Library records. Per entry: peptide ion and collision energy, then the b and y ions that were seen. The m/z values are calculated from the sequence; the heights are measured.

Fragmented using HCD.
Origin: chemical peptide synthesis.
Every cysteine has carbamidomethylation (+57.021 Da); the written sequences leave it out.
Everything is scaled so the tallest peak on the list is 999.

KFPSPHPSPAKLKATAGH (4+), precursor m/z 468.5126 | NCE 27
m=532.63;h=999 y16^3
m=589.34;h=621 y12^2
m=581.65;h=458 y17^3
m=156.08;h=319 y1
m=393.23;h=305 y12^3
m=497.30;h=279 y10^2
m=471.27;h=210 y14^3
m=456.22;h=150 y5
m=347.69;h=131 b6^2
m=276.17;h=108 b2
m=460.26;h=87 b4
m=694.37;h=87 b6
m=706.39;h=79 y14^2
m=557.31;h=75 b5
m=584.32;h=70 y6
m=540.81;h=67 y11^2
m=500.28;h=63 y15^3
m=438.91;h=50 y13^3
m=385.18;h=47 y4
m=697.40;h=47 y7
m=439.73;h=45 b8^2
m=292.66;h=39 y6^2
m=572.66;h=35 b17^3
m=523.77;h=35 b10^2
m=349.20;h=33 y7^2
m=749.91;h=32 y15^2
m=284.14;h=26 y3
m=213.10;h=25 y2

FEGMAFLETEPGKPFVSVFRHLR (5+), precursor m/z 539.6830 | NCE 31
m=513.97;h=999 y13^3
m=629.36;h=922 y10^2
m=770.45;h=704 y13^2
m=633.68;h=350 y16^3
m=721.92;h=190 y12^2
m=590.67;h=150 y15^3
m=683.29;h=149 b6
m=671.37;h=144 y17^3
m=536.22;h=136 b5
m=334.14;h=113 b3
m=277.12;h=82 b2
m=885.49;h=67 y15^2
m=175.12;h=65 y1
m=457.77;h=53 y7^2
m=580.84;h=49 y9^2
m=834.97;h=47 y14^2
m=693.41;h=46 y11^2
m=419.91;h=42 y10^3
m=507.30;h=40 y8^2
m=556.98;h=36 y14^3
m=720.40;h=35 y18^3
m=465.18;h=34 b4
m=462.61;h=30 y11^3
m=796.37;h=28 b7
m=950.02;h=19 y16^2
m=425.26;h=16 y3
m=481.62;h=14 y12^3
m=288.20;h=14 y2

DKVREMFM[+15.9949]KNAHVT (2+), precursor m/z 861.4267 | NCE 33
m=801.90;h=999 b13^2
m=752.36;h=922 b12^2
m=356.19;h=630 y3
m=110.07;h=527 Imm-H
m=906.45;h=185 b7
m=427.23;h=181 y4
m=759.38;h=149 b6
m=499.30;h=140 b4
m=803.91;h=103 y13^2
m=1053.49;h=100 b8
m=541.27;h=92 y5
m=669.37;h=89 y6
m=628.34;h=88 b5
m=683.83;h=83 b11^2
m=244.13;h=70 b2
m=1366.66;h=62 b11
m=219.13;h=56 y2
m=1295.62;h=54 b10
m=343.20;h=52 b3
m=648.32;h=51 b10^2
m=1181.58;h=46 b9
m=120.07;h=43 y1

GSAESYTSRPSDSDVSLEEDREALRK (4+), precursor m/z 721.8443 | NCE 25
m=847.41;h=999 y22^3
m=890.43;h=451 y23^3
m=764.05;h=427 y20^3
m=818.40;h=425 y21^3
m=914.11;h=242 y24^3
m=730.36;h=199 y19^3
m=345.14;h=122 b4
m=145.06;h=87 b2
m=973.48;h=80 y17^2
m=701.35;h=65 y18^3
m=432.17;h=54 b5
m=673.36;h=48 y11^2
m=216.10;h=46 b3
m=470.21;h=31 b9^2
m=649.32;h=30 y17^3
m=595.24;h=27 b6
m=823.92;h=26 y14^2
m=386.74;h=26 y6^2
m=573.30;h=22 y9^2
m=939.42;h=12 b9
m=924.95;h=11 y16^2
m=508.78;h=10 y8^2
m=780.40;h=10 y13^2
m=696.28;h=9 b7
m=881.43;h=8 y15^2
m=629.84;h=8 y10^2
m=444.26;h=7 y7^2
m=913.42;h=7 b25^3
m=147.11;h=5 y1

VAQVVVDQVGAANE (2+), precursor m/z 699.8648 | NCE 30
m=299.17;h=999 b3
m=398.24;h=805 b4
m=262.10;h=719 y2
m=497.31;h=687 b5
m=839.46;h=341 b8
m=148.06;h=290 y1
m=596.38;h=250 b6
m=333.14;h=197 y3
m=461.20;h=191 y5
m=938.53;h=155 b9
m=560.27;h=132 y6
m=171.11;h=131 b2
m=995.55;h=106 b10
m=711.40;h=89 b7
m=1066.59;h=66 b11
m=803.35;h=50 y8
m=404.18;h=44 y4
m=688.33;h=37 y7
m=902.42;h=35 y9

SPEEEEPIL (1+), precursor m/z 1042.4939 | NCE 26
m=701.26;h=999 b6
m=911.40;h=224 b8
m=572.22;h=215 b5
m=342.24;h=202 y3
m=443.18;h=97 b4
m=798.32;h=90 b7
m=471.28;h=71 y4
m=314.13;h=39 b3
m=245.19;h=22 y2
m=185.09;h=20 b2
m=955.46;h=12 y8
m=729.37;h=10 y6
m=600.32;h=10 y5

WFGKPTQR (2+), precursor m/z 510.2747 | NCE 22
m=501.28;h=999 y4
m=686.39;h=979 y6
m=334.15;h=334 b2
m=417.24;h=235 y7^2
m=343.70;h=154 y6^2
m=833.46;h=105 y7
m=519.27;h=103 b4
m=175.12;h=59 y1
m=391.18;h=58 b3
m=629.37;h=35 y5